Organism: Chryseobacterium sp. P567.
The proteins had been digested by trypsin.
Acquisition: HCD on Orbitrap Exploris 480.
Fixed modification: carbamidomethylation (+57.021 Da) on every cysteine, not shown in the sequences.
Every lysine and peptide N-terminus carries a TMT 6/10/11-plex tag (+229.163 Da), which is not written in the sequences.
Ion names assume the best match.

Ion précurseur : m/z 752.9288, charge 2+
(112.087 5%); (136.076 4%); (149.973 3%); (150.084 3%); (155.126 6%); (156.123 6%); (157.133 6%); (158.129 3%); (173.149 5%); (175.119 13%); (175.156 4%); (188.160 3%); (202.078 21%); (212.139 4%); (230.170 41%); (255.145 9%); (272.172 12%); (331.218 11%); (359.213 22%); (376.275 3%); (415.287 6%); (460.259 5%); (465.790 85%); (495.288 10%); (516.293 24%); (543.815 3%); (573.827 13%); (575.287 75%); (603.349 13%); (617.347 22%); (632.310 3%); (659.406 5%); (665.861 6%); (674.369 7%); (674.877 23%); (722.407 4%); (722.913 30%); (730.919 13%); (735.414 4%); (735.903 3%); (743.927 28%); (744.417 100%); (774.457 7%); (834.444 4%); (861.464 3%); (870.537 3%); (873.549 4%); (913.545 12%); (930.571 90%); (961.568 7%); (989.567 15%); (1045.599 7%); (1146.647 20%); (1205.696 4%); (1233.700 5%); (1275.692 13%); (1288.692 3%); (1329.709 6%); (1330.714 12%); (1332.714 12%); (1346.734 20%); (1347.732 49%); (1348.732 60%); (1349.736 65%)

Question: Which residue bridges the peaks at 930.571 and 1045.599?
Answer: A gap of 115.028 fits aspartate (D), residue mass 115.027.

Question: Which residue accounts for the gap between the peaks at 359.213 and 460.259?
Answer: Delta = 101.046; match: threonine (T) (residue mass 101.048).

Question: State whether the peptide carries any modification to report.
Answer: No, none to report.

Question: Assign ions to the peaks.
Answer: 175.119: y1, 272.172: y2, 516.293: y4, 873.549: y5, 930.571: y6, 465.790: y6 2+, 1045.599: y7, 1146.647: y8, 573.827: y8 2+, 359.213: b1, 460.259: b2, 575.287: b3, 632.310: b4, 989.567: b5, 495.288: b5 2+, 543.815: b6 2+, 617.347: b7 2+, 255.145: y2-NH3, 913.545: y6-NH3, 331.218: a1, 961.568: a5, 743.927: parent-H2O 2+, 744.417: parent-NH3 2+, 415.287: GK internal, 659.406: GKPF internal, 112.087: imm. R-NH3, 230.170: tag ion

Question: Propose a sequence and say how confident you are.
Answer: ETDGKPFPR
Assignment confidence: firm